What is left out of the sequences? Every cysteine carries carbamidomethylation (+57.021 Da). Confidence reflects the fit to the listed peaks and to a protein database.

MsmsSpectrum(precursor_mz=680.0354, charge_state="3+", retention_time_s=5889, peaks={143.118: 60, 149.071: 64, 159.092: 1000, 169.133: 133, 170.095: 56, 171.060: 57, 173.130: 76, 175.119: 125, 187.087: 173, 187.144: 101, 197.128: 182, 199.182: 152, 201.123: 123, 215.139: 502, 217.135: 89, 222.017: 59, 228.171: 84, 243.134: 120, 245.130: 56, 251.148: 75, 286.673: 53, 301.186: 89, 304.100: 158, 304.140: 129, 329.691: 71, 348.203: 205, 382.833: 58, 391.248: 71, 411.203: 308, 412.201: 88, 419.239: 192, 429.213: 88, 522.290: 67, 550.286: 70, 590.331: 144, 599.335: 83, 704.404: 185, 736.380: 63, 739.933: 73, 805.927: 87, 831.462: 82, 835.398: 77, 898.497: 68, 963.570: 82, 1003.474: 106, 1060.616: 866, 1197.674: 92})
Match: ELWMAPLHPFLLQSISR (confidence 0.99)
Modified residues: none
Elemental formula: C96H148N24O23S
Theoretical neutral mass: 2037.0870 Da
Precursor error: -1.3 ppm
Share of listed intensity explained: 65%
Bonds covered: 9 of 16
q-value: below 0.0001
From protein: RAS protein activator like 1 (RASAL1, A0A3Q1N802)
Taxon: Bos taurus
Stretches of unproven order: E1-L2, P6-L7, F10-L12, Q13-S16
Fragment ions: 159.092 = immonium W | 1060.616 = y9 | 215.139 = a2 | 411.203 = b3-H2O | 348.203 = int(PLH) | 419.239 = int(APLH) | 704.404 = y12 2+ | 590.331 = y5 | 175.119 = y1 | 201.123 = int(SI) | 243.134 = b2 | 1197.674 = y10 | 217.135 = int(PF-CO) | 429.213 = b3 | 599.335 = y10 2+ | 963.570 = y8 | 173.130 = int(SI-CO) | 739.933 = y13 2+ | 898.497 = y15 2+ | 522.290 = y9-NH3 2+ | 245.130 = int(PF)

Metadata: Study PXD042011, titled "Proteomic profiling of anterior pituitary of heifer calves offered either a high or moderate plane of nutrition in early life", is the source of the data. The material is from Bos taurus. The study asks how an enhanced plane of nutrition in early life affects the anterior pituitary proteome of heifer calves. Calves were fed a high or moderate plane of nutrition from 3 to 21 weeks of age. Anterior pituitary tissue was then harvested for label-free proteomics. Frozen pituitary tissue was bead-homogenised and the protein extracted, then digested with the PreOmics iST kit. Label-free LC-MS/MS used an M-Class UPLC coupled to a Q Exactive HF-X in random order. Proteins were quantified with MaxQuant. Experimental condition: material: anterior pituitary; time: 21 weeks of age. Enzyme: trypsin. Frag. method: HCD.